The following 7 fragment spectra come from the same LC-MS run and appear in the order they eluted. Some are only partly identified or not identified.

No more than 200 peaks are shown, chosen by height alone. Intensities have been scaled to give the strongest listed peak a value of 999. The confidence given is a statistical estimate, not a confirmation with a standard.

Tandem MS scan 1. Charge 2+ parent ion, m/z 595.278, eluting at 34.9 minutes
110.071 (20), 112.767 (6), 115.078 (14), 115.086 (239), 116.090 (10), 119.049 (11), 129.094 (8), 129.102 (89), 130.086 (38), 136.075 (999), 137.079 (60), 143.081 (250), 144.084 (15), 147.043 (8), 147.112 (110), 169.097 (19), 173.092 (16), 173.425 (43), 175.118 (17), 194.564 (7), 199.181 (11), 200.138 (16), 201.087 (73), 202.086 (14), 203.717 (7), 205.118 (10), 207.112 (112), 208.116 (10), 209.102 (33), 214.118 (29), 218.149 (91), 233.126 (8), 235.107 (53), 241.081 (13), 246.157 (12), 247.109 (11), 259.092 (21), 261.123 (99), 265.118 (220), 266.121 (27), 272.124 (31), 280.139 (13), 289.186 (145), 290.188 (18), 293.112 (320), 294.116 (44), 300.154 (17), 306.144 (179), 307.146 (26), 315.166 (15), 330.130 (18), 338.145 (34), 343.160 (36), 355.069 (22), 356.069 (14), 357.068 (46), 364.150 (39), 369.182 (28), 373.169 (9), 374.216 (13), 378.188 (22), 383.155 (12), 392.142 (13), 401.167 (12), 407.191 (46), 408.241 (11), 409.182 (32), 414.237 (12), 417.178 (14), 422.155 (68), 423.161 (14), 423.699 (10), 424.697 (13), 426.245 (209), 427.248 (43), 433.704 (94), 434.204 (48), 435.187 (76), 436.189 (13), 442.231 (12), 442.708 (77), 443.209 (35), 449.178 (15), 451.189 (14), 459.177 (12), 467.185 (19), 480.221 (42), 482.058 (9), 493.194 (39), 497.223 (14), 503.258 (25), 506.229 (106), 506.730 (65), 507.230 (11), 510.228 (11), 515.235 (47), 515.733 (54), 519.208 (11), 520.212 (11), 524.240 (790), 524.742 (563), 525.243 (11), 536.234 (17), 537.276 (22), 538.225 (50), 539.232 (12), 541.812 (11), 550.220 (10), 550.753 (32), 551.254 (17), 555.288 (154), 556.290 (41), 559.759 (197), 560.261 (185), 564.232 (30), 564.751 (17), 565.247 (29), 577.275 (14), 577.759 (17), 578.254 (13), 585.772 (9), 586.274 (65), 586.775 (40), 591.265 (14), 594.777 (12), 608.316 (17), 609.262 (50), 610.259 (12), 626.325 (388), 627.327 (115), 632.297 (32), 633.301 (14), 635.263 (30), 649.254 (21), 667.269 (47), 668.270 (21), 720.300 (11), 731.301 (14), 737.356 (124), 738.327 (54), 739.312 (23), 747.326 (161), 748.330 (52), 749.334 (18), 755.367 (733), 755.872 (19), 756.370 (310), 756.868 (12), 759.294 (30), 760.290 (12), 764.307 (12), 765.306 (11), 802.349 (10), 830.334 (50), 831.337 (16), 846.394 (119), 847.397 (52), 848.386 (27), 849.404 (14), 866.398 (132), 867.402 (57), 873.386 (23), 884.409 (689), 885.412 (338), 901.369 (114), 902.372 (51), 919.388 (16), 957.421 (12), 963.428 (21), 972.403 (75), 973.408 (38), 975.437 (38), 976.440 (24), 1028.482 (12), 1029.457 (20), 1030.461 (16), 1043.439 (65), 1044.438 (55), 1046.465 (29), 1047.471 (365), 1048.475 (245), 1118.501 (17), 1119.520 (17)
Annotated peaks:
- 115.086: a2
- 116.090: a2 iso1
- 143.081: b2
- 144.084: b2 iso1
- 175.118: y1
- 214.118: b3
- 246.157: y2
- 315.166: a4
- 343.160: b4
- 374.216: y3
- 414.237: a5
- 423.699: y7++
- 442.231: b5
- 503.258: y4
- 585.772: p-H2O++
- 586.274: p-H2O++ iso1
- 586.775: p-H2O++ iso2
- 594.777: p++
- 632.297: y5
- 633.301: y5 iso1
- 747.326: y6
- 748.330: y6 iso1
- 749.334: y6 iso2
- 846.394: y7
- 847.397: y7 iso1
- 957.421: y8-H2O
- 975.437: y8
- 976.440: y8 iso1
- 1046.465: y9
- 1047.471: y9 iso1
- 1048.475: y9 iso2
First choice: AAAEVDEEQAR isolated at M+1
Conf.: 0.65
Competing matches: none of these 0.35

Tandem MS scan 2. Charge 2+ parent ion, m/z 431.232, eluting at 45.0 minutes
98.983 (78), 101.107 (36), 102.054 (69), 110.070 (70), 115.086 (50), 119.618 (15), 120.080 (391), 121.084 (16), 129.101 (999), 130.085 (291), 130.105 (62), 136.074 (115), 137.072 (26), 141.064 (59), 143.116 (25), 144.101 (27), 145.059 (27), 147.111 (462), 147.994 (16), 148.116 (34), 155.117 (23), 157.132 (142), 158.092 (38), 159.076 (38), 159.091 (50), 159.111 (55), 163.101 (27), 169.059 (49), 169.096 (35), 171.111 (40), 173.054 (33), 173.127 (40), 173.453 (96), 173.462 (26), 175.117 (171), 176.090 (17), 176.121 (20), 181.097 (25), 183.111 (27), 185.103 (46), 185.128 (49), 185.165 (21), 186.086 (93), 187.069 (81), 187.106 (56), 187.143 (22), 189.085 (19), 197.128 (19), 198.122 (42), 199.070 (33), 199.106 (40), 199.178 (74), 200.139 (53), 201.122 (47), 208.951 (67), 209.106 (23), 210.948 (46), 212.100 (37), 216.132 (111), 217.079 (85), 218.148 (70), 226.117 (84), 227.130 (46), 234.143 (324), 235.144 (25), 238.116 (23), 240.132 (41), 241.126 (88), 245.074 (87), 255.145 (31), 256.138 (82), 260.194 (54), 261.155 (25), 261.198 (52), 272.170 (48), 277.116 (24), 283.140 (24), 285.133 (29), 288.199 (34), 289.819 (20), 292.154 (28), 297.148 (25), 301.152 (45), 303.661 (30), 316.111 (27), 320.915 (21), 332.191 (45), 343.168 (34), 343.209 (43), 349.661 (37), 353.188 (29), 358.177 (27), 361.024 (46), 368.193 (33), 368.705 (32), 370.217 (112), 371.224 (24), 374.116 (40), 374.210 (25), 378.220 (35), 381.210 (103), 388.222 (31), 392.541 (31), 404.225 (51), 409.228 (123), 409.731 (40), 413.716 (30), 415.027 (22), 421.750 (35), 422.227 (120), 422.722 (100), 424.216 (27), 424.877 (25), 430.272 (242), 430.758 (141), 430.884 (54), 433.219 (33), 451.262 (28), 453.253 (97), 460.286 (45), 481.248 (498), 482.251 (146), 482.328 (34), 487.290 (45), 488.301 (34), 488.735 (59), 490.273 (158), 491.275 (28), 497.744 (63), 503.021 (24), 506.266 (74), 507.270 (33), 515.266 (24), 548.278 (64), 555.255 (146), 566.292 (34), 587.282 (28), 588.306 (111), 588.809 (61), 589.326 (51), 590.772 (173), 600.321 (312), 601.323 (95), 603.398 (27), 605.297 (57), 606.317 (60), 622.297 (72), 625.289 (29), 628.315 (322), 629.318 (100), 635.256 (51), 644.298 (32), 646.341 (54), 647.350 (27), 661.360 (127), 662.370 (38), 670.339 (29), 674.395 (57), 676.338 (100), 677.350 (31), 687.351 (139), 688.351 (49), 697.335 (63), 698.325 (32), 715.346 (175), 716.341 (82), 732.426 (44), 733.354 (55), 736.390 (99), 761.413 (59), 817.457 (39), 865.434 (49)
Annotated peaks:
- 101.107: imm K
- 120.080: imm F
- 121.084: imm F iso1
- 129.101: y1-H2O
- 130.085: y1-NH3
- 130.105: y1-H2O iso1
- 147.111: y1
- 148.116: y1 iso1
- 185.103: b1
- 216.132: y2-H2O
- 234.143: y2
- 235.144: y2 iso1
- 241.126: b4++
- 256.138: b2
- 303.661: y5++
- 349.661: b6-NH3++
- 353.188: b3
- 358.177: b6++
- 381.210: y3
- 422.227: p-H2O++
- 453.253: a4
- 481.248: b4
- 482.251: b4 iso1
- 588.306: y5-H2O
- 600.321: a5
- 601.323: a5 iso1
- 606.317: y5
- 628.315: b5
- 629.318: b5 iso1
- 677.350: y6
- 687.351: a6
- 688.351: a6 iso1
- 697.335: b6-H2O
- 698.325: b6-NH3
- 715.346: b6
First choice: [Formyl]-RAPQFSK
Conf.: 0.85
Competing matches: none of these 0.15
Formula: C38H60N12O11 | Residues whose order the peaks leave open: none

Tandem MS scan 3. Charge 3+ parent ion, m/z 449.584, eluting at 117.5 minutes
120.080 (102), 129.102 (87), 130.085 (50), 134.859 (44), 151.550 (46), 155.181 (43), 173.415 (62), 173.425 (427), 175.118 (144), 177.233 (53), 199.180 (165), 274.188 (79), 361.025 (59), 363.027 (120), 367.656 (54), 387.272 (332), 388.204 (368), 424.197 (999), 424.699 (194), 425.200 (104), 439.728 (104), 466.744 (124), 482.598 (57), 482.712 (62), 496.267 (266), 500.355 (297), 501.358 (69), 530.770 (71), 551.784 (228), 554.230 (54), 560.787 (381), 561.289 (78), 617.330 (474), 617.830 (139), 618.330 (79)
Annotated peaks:
- 175.118: y1
- 199.180: a2
- 274.188: y2
- 387.272: y3
- 439.728: y8++
- 496.267: y9++
- 500.355: y4
- 501.358: y4 iso1
- 551.784: y10-H2O++
- 560.787: y10++
- 561.289: y10++ iso1
- 617.330: y11++
- 617.830: y11++ iso1
- 618.330: y11++ iso2
First choice: LLELGAPDIIVR, carrying a calcium ion in place of two protons (+37.947 Da) at an undetermined site
Conf.: 0.90

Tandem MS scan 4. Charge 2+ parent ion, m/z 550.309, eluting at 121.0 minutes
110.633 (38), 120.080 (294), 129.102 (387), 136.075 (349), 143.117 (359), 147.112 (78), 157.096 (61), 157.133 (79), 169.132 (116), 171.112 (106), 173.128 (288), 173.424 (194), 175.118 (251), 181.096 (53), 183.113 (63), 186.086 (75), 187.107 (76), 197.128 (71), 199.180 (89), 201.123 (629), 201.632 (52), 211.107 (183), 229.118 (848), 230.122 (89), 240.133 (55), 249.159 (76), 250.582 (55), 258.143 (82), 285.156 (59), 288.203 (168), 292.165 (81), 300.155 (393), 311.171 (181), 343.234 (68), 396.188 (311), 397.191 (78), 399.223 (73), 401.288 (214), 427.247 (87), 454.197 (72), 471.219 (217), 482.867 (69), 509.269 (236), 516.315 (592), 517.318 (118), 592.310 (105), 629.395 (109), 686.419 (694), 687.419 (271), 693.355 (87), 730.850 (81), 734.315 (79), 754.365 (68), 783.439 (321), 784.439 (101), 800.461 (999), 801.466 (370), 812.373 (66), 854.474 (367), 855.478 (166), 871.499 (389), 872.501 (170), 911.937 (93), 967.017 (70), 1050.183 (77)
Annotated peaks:
- 143.117: int(GI-CO)
- 171.112: int(GI)
- 175.118: y1
- 186.086: int(AN)
- 201.123: a2
- 211.107: b2-H2O
- 229.118: b2
- 230.122: b2 iso1
- 285.156: int(NGI)
- 288.203: y2
- 300.155: b3
- 396.188: b4-H2O
- 397.191: b4-H2O iso1
- 399.223: int(GIDI)
- 401.288: y3
- 427.247: y8-H2O++
- 454.197: b5-NH3
- 471.219: b5
- 516.315: y4
- 517.318: y4 iso1
- 629.395: y5
- 686.419: y6
- 687.419: y6 iso1
- 783.439: y7-NH3
- 784.439: y7-NH3 iso1
- 800.461: y7
- 801.466: y7 iso1
- 854.474: y8-NH3
- 855.478: y8-NH3 iso1
- 871.499: y8
- 872.501: y8 iso1
First choice: [Formyl]-SIANGIDIIR
Conf.: 0.80
Competing matches: S[Formyl]IANGIDIIR 0.10
The fragments leave the site open.

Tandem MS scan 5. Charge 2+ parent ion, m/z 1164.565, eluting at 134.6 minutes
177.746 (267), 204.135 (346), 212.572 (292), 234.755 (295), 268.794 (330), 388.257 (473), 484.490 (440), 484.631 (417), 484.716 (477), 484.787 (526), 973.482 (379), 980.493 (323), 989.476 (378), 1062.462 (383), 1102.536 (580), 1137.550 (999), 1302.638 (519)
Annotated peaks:
- 204.135: y2
- 388.257: y4
- 973.482: y10
- 1102.536: y11
- 1302.638: y13
First choice: MEAFGFQTLTVEDGNDLAAIGK isolated at M+1
Conf.: 0.60
Competing matches: none of these 0.40

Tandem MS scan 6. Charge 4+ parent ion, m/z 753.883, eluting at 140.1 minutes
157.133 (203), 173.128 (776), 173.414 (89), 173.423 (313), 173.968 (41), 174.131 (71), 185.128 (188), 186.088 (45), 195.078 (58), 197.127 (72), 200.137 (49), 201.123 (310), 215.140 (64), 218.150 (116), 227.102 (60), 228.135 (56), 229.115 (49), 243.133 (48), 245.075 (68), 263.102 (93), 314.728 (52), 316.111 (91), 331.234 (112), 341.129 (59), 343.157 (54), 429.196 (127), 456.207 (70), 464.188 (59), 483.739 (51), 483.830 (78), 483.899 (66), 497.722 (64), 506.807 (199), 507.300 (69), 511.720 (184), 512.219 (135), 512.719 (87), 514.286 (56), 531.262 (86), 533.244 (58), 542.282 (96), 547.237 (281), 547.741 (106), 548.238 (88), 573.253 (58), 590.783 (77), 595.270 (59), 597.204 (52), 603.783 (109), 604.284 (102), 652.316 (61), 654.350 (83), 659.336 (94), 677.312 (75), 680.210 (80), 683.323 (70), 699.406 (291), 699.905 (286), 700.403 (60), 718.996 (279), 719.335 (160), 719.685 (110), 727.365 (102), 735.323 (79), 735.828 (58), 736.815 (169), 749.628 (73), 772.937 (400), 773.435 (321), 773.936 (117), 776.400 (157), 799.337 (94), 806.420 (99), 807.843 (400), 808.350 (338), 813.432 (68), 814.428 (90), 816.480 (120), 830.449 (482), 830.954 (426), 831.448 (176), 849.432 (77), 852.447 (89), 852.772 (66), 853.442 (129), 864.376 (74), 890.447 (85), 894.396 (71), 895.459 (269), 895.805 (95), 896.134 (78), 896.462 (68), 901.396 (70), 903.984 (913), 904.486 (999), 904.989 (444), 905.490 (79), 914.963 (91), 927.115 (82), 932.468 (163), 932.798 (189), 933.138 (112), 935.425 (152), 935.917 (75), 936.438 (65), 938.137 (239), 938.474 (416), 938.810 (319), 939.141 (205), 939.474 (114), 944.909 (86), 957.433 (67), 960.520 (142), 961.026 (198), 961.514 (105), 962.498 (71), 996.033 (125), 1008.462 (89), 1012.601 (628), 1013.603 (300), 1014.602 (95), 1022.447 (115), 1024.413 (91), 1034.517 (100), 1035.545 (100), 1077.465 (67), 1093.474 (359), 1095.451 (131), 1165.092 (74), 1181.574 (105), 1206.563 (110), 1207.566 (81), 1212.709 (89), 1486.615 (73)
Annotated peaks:
- 157.133: int(AI-CO)
- 173.128: a2
- 185.128: int(AI)
- 186.088: int(GQ)
- 197.127: int(PV)
- 200.137: y2-H2O
- 201.123: b2
- 215.140: int(LE-CO)
- 218.150: y2
- 228.135: int(NL)
- 243.133: int(LE)
- 263.102: int(FD)
- 331.234: y3
- 506.807: y9++
- 573.253: b5
- 699.406: y13++
- 699.905: y13++ iso1
- 700.403: y13++ iso2
- 749.628: p-NH3++++
- 772.937: y14++
- 773.435: y14++ iso1
- 773.936: y14++ iso2
- 776.400: y21+++
- 816.480: y7
- 830.449: y15++
- 830.954: y15++ iso1
- 831.448: y15++ iso2
- 903.984: y16++
- 904.486: y16++ iso1
- 904.989: y16++ iso2
- 905.490: y16++ iso3
- 938.137: y25+++
- 938.474: y25+++ iso1
- 938.810: y25+++ iso2
- 939.141: y25+++ iso3
- 960.520: y17++
- 961.026: y17++ iso1
- 1012.601: y9
- 1013.603: y9 iso1
- 1014.602: y9 iso2
- 1022.447: b9
- 1093.474: b10
- 1206.563: b11
- 1207.566: b11 iso1
- 1212.709: y11
First choice: SLEENLGEQAIFDFGQSLPVKEEVLAK + a sodium ion in place of a proton (+21.982 Da) (site open)
Conf.: 0.90
Source protein: Pyruvate synthase (nifJ, C0D1Y1) | Protein positions: 309-335

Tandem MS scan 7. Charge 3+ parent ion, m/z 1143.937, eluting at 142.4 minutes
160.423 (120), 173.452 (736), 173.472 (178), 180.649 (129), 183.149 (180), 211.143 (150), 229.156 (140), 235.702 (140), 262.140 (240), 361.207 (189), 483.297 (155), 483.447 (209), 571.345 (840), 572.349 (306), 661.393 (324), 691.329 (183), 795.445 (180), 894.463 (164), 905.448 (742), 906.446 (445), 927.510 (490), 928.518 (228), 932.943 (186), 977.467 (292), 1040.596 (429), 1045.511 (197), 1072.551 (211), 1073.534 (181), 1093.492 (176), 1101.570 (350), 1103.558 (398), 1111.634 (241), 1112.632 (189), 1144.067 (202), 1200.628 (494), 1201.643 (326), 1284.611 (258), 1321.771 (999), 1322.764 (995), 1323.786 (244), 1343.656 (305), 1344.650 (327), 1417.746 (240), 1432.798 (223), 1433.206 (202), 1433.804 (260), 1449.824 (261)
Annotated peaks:
- 183.149: int(PL-CO)
- 211.143: int(PL)
- 262.140: y2
- 361.207: y3
- 571.345: y5
- 572.349: y5 iso1
- 661.393: y12++
- 905.448: b8
- 906.446: b8 iso1
- 927.510: y8
- 928.518: y8 iso1
- 1040.596: y9
- 1045.511: b19-H2O++
- 1101.570: b10
- 1111.634: y10
- 1112.632: y10 iso1
- 1200.628: b11
- 1321.771: y12
- 1322.764: y12 iso1
- 1432.798: y13-NH3
- 1433.804: y13-NH3 iso1
- 1449.824: y13
First choice: AYRDQLGTPVVSEFTDTVQPLALDQLPIVDK isolated at M+1
Conf.: 0.90
Formula: C154H246N38O50 | Source protein: Cell shape-determining protein (WMQ36_03450, A0ABV1D4L9) | Protein positions: 108-138 | Residues whose order the peaks leave open: A1-T8, P9-V10, S12-V18, P20-L21, D24-L26, P27-I28, D30-K31

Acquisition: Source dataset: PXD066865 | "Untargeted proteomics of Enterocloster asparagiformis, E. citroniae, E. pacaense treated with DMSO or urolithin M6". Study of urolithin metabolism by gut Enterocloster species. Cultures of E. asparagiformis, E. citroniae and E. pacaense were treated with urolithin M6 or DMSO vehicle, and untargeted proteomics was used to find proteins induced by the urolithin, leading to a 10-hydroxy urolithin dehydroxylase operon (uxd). Experimental condition: material: cell lysate; treatment: vehicle (DMSO); time: 4 h. Cleaved with trypsin. Which instrument? Orbitrap Fusion.